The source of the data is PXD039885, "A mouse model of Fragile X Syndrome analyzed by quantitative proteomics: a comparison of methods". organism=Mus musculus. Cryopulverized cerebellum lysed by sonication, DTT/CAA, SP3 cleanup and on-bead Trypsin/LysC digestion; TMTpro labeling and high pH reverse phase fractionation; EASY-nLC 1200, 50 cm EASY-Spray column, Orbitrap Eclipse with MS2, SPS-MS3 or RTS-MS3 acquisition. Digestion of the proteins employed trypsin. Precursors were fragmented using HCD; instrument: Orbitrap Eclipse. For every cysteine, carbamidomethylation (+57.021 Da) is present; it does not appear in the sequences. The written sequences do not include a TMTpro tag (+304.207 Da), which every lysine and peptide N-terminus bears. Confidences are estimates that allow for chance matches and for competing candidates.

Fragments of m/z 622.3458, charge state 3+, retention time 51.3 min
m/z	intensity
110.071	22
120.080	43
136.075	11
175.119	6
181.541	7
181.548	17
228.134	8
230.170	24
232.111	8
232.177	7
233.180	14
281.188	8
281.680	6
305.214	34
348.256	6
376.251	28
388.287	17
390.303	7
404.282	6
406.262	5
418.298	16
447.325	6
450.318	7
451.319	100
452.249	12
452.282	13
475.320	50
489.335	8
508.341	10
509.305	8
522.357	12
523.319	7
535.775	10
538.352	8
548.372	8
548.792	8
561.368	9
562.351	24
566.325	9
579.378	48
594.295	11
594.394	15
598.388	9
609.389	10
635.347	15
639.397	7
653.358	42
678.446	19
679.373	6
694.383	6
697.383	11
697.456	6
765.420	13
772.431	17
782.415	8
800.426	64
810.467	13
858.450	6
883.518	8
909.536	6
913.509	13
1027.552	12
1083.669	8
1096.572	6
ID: FGGSFLNCVQK (99%)
Modifications: only the fixed ones
Formula: C72[13C]14H135N17[15N]4O22S
Precursor mass error: -0.4 ppm
Matched intensity: 50%
Bonds covered: 10 of 10
Ions assigned: 120.080 = F immonium; 228.134 = int(LN); 281.680 = y2-NH3++; 305.214 = intact tag; 451.319 = y1; 452.282 = b1; 509.305 = b2; 561.368 = y2-H2O; 562.351 = y2-NH3; 566.325 = b3; 579.378 = y2; 635.347 = b4-H2O; 653.358 = b4; 678.446 = y3; 772.431 = a5; 782.415 = b5-H2O; 800.426 = b5; 913.509 = b6; 1027.552 = b7